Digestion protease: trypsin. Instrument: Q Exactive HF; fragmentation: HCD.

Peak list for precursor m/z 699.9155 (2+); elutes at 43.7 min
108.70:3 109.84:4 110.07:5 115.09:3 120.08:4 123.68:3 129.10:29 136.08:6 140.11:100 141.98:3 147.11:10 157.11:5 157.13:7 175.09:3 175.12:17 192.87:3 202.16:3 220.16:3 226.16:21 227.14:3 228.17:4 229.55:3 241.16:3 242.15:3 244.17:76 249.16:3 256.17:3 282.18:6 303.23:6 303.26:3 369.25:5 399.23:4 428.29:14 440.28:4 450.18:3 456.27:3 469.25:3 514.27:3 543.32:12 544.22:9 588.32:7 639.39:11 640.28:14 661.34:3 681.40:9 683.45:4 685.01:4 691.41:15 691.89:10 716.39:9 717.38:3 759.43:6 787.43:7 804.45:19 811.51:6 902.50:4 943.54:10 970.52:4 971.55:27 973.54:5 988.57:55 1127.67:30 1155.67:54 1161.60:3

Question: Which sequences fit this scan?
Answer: RGGFAVQAK(prop)K(prop)PK
Confidence: 90%

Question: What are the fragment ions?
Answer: Imm-F = 120.08 | y1-H2O = 129.10 | y1 = 147.11 | y2-H2O = 226.16 | y2-NH3 = 227.14 | y2 = 244.17 | y3 = 428.29 | y5 = 683.45 | prec-NH3 2+ = 691.41 | b7 = 716.39 | a8 = 759.43 | b8 = 787.43 | y6 = 811.51 | b9 = 971.55 | a10 = 1127.67 | b10 = 1155.67